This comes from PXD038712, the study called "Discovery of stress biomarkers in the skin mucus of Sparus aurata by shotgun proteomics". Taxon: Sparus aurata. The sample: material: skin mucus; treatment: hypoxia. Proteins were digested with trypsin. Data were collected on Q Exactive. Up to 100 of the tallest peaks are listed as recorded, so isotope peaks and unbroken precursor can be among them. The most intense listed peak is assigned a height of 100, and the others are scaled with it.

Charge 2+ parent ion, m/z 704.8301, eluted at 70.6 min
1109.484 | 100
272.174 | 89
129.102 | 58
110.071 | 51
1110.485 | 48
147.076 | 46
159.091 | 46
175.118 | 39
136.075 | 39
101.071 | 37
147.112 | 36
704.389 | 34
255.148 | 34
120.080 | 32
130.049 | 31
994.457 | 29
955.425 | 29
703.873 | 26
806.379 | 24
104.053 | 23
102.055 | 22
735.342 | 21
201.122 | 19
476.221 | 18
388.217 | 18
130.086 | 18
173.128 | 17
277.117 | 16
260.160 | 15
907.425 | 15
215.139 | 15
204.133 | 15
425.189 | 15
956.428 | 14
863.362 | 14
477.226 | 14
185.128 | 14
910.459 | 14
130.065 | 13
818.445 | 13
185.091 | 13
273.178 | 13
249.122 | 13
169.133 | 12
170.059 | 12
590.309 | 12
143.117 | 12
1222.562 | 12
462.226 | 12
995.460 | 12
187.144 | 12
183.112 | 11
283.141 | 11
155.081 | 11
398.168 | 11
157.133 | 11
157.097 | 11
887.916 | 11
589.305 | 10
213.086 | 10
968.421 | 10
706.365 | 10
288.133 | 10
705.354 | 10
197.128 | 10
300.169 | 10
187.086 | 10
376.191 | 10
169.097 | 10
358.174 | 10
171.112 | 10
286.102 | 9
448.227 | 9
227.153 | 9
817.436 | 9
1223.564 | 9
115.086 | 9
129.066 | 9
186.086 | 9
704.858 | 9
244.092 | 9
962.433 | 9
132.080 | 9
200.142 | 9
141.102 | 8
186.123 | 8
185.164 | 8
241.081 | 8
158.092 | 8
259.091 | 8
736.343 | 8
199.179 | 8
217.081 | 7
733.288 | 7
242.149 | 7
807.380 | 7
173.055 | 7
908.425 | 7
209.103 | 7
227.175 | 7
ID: WIDSTAC(cam)LSAER
Confidence: 99%
Alternative assignments: -
Theoretical neutral mass: 1407.6453 Da | Precursor mass error: +0.3 ppm | Protein match: Acyl-coenzyme A thioesterase 11 (ACOT11, A0A671XTH7) | Position in protein: 90-101 | Order not shown by the fragments: C7-L8, S9-E11
Peak labels:
- E immonium, 102.055
- y1-NH3, 158.092
- W immonium, 159.091
- y1, 175.118
- a2, 272.174
- a2 iso1, 273.178
- b2, 300.169
- y3-NH3, 358.174
- y4, 462.226
- y6, 735.342
- y6 iso1, 736.343
- y7, 806.379
- y7 iso1, 807.380
- y8, 907.425
- y8 iso1, 908.425
- y9, 994.457
- y9 iso1, 995.460
- y10, 1109.484
- y10 iso1, 1110.485
- y11, 1222.562
- y11 iso1, 1223.564